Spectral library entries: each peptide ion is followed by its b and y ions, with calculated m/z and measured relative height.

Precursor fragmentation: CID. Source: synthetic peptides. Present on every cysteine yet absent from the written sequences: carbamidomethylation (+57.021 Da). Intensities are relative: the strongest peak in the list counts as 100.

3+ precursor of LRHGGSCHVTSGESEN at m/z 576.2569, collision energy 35
[204.129, 1%] <b3^2>
[262.103, 1%] <y2>
[270.192, 1%] <b2>
[304.667, 1%] <b6^2>
[349.135, 2%] <y3>
[384.682, 1%] <b7^2>
[407.251, 1%] <b3>
[453.212, 1%] <b8^2>
[464.273, 1%] <b4>
[478.178, 1%] <y4>
[480.207, 1%] <y9^2>
[502.746, 2%] <b9^2>
[535.199, 1%] <y5>
[553.270, 2%] <b10^2>
[560.222, 1%] <y10^2>
[596.786, 2%] <b11^2>
[608.326, 1%] <b6>
[622.231, 1%] <y6>
[625.296, 1%] <b12^2>
[632.249, 1%] <y12^2>
[660.760, 1%] <y13^2>
[689.818, 28%] <b13^2>
[723.279, 1%] <y7>
[729.289, 1%] <y14^2>
[733.334, 14%] <b14^2>
[768.357, 1%] <b7>
[797.855, 100%] <b15^2>
[807.340, 1%] <y15^2>
[822.348, 1%] <y8>
[905.416, 1%] <b8>
[959.406, 1%] <y9>
[1004.484, 1%] <b9>
[1105.532, 1%] <b10>
[1119.437, 1%] <y10>
[1192.564, 1%] <b11>

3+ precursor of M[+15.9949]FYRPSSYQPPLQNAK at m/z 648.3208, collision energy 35
[218.150, 1%] <y2>
[230.629, 1%] <y4^2>
[287.171, 1%] <y5^2>
[295.111, 2%] <b2>
[332.193, 1%] <y3>
[335.698, 4%] <y6^2>
[356.168, 1%] <b5^2>
[384.224, 34%] <y7^2>
[443.200, 1%] <b7^2>
[448.253, 2%] <y8^2>
[458.174, 2%] <b3>
[460.251, 1%] <y4>
[524.732, 10%] <b8^2>
[529.785, 1%] <y9^2>
[573.301, 3%] <y10^2>
[573.336, 3%] <y5>
[588.761, 100%] <b9^2>
[614.276, 4%] <b4>
[616.817, 4%] <y11^2>
[637.287, 9%] <b10^2>
[665.344, 1%] <y12^2>
[670.388, 12%] <y6>
[685.814, 1%] <b11^2>
[711.328, 1%] <b5>
[742.356, 1%] <b12^2>
[743.394, 1%] <y13^2>
[767.441, 77%] <y7>
[798.360, 1%] <b6>
[806.385, 1%] <b13^2>
[824.926, 6%] <y14^2>
[863.406, 1%] <b14^2>
[885.392, 3%] <b7>
[895.500, 2%] <y8>
[898.460, 2%] <y15^2>
[898.925, 2%] <b15^2>
[1048.456, 5%] <b8>
[1176.514, 17%] <b9>
[1232.627, 1%] <y11>

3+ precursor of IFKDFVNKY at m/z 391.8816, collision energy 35
[182.081, 8%] <y1>
[195.131, 1%] <b3^2>
[252.644, 2%] <b4^2>
[261.160, 16%] <b2>
[262.147, 3%] <y4^2>
[310.176, 2%] <y2>
[326.179, 7%] <b5^2>
[335.682, 3%] <y5^2>
[375.713, 6%] <b6^2>
[424.219, 18%] <y3>
[432.734, 1%] <b7^2>
[457.243, 39%] <y7^2>
[496.782, 2%] <b8^2>
[504.282, 1%] <b4>
[523.287, 4%] <y4>
[530.777, 100%] <y8^2>
[651.350, 13%] <b5>
[670.356, 2%] <y5>
[750.419, 1%] <b6>
[785.383, 2%] <y6>
[864.461, 1%] <b7>
[913.478, 1%] <y7>

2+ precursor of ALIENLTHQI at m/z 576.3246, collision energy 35
[185.128, 17%] <b2>
[260.160, 13%] <y2>
[298.213, 20%] <b3>
[306.179, 1%] <y5^2>
[363.201, 1%] <y6^2>
[397.219, 76%] <y3>
[427.255, 24%] <b4>
[446.748, 7%] <b8^2>
[484.264, 85%] <y8^2>
[498.267, 96%] <y4>
[510.777, 100%] <b9^2>
[540.806, 7%] <y9^2>
[541.298, 16%] <b5>
[611.351, 20%] <y5>
[654.382, 48%] <b6>
[725.394, 51%] <y6>
[755.430, 40%] <b7>
[854.437, 75%] <y7>
[892.489, 33%] <b8>
[967.521, 48%] <y8>
[1020.547, 19%] <b9>
[1080.605, 1%] <y9>

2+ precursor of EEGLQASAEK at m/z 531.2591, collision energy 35
[253.134, 1%] <y5^2>
[259.092, 6%] <b2>
[276.155, 9%] <y2>
[316.114, 1%] <b3>
[317.164, 2%] <y6^2>
[347.193, 19%] <y3>
[373.706, 2%] <y7^2>
[402.217, 10%] <y8^2>
[429.198, 5%] <b4>
[434.225, 54%] <y4>
[466.738, 2%] <y9^2>
[505.262, 100%] <y5>
[557.257, 3%] <b5>
[628.294, 3%] <b6>
[633.320, 76%] <y6>
[715.326, 2%] <b7>
[746.404, 2%] <y7>
[786.363, 2%] <b8>
[803.426, 20%] <y8>
[915.405, 3%] <b9>
[932.468, 1%] <y9>